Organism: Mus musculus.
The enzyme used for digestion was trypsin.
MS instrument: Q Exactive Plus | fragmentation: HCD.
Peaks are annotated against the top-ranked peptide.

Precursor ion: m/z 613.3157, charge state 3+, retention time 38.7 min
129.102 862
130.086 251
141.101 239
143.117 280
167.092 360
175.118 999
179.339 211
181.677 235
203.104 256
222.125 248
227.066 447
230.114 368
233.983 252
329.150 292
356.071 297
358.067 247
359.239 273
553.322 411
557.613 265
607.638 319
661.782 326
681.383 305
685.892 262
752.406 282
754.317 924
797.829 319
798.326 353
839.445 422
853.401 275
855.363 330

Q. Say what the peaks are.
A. 175.118 (y1), 329.150 (b5^2+), 359.239 (y3), 553.322 (y4), 607.638 (prec-NH3^3+), 681.383 (y5), 839.445 (y7)

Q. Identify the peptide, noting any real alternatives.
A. QQREDITQSAQH(cam)ALR
Confidence: highly likely

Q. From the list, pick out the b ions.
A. b5.

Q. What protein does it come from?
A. Interleukin enhancer-binding factor 3 (Ilf3, Q9Z1X4), residues 309 to 323.

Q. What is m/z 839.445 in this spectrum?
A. The annotation at m/z 839.445 is y7, which stands for the last 7 residues (SAQHALR), charge 1+.